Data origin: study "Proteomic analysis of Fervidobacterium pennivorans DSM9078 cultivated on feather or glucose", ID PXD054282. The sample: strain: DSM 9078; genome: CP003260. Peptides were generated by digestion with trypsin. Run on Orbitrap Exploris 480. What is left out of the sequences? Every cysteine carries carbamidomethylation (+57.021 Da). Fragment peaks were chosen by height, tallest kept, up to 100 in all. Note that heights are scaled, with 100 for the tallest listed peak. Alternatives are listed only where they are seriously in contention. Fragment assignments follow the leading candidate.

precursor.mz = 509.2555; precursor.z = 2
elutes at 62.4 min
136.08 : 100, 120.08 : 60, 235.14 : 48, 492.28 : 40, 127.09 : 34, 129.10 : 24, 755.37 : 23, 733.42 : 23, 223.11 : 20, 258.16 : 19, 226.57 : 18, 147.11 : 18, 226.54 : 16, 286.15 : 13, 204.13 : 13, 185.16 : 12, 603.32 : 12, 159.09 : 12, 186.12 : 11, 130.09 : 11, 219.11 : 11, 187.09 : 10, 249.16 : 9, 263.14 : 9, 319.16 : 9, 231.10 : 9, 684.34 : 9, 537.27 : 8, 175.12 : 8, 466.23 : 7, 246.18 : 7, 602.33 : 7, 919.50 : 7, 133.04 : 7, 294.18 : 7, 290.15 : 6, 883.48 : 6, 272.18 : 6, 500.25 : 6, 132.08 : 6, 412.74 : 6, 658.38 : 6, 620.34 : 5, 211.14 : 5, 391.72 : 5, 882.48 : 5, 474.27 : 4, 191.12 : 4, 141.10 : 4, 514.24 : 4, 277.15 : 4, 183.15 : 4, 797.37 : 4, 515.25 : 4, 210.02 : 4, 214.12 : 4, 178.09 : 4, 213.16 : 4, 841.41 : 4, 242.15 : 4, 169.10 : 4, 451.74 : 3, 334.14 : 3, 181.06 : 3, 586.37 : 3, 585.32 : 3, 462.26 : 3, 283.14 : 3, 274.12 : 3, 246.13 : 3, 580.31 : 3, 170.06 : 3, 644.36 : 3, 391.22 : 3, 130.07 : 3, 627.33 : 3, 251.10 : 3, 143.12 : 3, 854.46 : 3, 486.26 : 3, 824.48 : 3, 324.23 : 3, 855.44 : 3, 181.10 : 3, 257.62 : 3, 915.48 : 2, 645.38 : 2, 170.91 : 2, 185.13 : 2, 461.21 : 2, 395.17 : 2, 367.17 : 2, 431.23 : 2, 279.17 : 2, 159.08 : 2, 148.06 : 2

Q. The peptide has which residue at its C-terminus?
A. Residue: lysine (K).

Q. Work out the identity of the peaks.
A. [(147.11, "y1 +K"), (204.13, "y2 +G"), (319.16, "y3 +D"), (466.23, "y4 +F"), (537.27, "y5 +A"), (684.34, "y6 +F"), (755.37, "y7 +A"), (263.14, "b2 +YV"), (129.10, "y1-H2O"), (130.09, "y1-NH3"), (186.12, "y2-H2O"), (235.14, "a2"), (500.25, "precursor-H2O 2+"), (290.15, "internal AFA"), (120.08, "imm. F"), (136.08, "imm. Y")]

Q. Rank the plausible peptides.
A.
- YVAFAFDGK (prob. 0.99)
Looks chimeric with: VWIQPTFK [z=2] - b2 286.15, y2 294.18, y4 492.28, y5 620.34, y6 733.42, y7 919.50